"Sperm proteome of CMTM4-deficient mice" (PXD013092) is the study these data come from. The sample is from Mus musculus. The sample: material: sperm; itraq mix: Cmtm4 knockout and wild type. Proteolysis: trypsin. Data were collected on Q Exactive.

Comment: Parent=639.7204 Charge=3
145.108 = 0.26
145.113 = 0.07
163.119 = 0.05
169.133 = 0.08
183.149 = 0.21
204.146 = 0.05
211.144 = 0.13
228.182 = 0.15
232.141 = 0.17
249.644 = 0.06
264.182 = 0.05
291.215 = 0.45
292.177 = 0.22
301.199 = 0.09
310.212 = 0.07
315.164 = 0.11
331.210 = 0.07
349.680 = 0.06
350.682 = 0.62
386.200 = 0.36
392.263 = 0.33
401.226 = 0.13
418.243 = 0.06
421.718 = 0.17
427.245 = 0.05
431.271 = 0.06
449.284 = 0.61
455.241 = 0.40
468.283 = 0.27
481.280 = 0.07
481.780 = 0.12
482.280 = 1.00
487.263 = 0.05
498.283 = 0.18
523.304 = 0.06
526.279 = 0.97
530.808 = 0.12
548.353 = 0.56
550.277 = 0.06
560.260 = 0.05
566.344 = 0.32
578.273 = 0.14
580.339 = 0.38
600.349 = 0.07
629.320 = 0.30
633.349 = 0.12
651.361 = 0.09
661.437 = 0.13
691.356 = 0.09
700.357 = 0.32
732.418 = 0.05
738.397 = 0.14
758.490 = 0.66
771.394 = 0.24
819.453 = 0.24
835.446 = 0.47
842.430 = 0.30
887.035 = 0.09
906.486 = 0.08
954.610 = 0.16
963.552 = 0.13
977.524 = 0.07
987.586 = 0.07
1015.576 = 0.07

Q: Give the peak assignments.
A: 291.215 (y1); 392.263 (y2); 449.284 (y3); 548.353 (y4); 661.437 (y5); 758.490 (y6); 954.610 (y8); 232.141 (b1); 331.210 (b2); 418.243 (b3); 578.273 (b4); 691.356 (b5); 963.552 (b6); 482.280 (b6++); 530.808 (b7++); 580.339 (b8++); 431.271 (y3-H2O); 560.260 (b4-H2O); 204.146 (a1); 550.277 (a4); 310.212 (int VPI); 468.283 (int PIVGT); 633.349 (int SC(cam)LK(itraq4)); 145.108 (whole tag)

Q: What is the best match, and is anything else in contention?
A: (itraq4)-SVSC(cam)LK(itraq4)PVPIVGTK(itraq4)
Estimated probability: 99%

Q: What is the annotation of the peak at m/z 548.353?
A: The signal at m/z 548.353 corresponds to y4, namely the last 4 residues (VGTK), charge 1+.